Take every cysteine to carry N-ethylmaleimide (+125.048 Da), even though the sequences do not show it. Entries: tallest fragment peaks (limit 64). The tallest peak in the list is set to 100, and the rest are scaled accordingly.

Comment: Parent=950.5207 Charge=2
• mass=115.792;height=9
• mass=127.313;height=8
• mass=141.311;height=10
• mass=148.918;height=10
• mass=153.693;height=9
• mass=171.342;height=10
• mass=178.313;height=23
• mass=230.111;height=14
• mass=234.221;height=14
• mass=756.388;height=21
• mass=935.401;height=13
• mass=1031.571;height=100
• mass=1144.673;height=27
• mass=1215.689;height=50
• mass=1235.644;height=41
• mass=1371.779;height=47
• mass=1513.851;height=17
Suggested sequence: ESAVAAGVALPTAATSATLAK (prob. 90%)
Modified residues: none; Elemental formula: C82H142N22O29; Calculated monoisotopic mass: 1899.0313 Da; Share of listed intensity explained: 55%; Backbone bonds with an ion: 5 of 20; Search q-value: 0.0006; Order taken from the database: E1-V4, G7-V8, P11-K21
Fragment assignments: 756.39 = b9; 1031.57 = y11; 1215.69 = y13; 1371.78 = y15; 1513.85 = y17

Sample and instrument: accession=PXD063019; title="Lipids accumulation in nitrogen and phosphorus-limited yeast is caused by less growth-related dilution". Species in the dataset: Yarrowia lipolytica and Rhodotorula toruloides. Sample conditions: strain: IFO0880; material: cells; method: label-free data-dependent acquisition, Orbitrap Fusion Lumos. Digestion enzyme: trypsin. Dissociation method: HCD.